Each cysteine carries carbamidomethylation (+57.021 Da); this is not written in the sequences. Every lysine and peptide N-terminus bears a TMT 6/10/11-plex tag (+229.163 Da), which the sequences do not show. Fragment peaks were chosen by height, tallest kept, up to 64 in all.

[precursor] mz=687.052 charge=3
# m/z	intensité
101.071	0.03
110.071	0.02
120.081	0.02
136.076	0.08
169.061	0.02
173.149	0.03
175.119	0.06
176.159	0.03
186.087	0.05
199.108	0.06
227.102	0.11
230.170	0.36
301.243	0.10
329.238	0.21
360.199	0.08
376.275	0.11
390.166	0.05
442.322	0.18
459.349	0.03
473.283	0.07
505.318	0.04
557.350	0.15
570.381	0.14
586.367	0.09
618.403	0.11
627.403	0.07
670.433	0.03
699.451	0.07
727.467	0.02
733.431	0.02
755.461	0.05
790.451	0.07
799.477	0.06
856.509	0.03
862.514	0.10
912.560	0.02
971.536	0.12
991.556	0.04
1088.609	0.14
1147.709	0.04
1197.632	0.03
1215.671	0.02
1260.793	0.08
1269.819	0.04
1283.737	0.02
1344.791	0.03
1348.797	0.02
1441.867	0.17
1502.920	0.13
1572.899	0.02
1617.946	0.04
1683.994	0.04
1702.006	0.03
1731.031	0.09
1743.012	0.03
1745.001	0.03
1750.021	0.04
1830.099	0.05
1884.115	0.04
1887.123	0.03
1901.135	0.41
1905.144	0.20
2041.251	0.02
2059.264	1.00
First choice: VIQGQTDPEYLLLGQR, secure
PTMs: only the fixed ones; Cleavages seen: 14 of 15; Protein's organism: Homo sapiens; Order not shown by the fragments: G14-Q15
Peaks accounted for:
mz,ion
175.119,y1
360.199,y3
473.283,y4
586.367,y5
699.451,y6
862.514,y7
991.556,y8
1088.609,y9
329.238,b1
442.322,b2
570.381,b3
627.403,b4
755.461,b5
856.509,b6
971.536,b7
1197.632,b9
301.243,a1
727.467,a5
390.166,int. PEY
101.071,immonium Q
136.076,immonium Y
230.170,tag ion

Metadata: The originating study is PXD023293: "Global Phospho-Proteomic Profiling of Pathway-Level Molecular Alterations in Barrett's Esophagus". Taxonomy: Homo sapiens. Digestion: trypsin. The instrument in this experiment was Q Exactive HF-X. Fragment m/z values are singly charged equivalents where a charge could be assigned, and as recorded otherwise.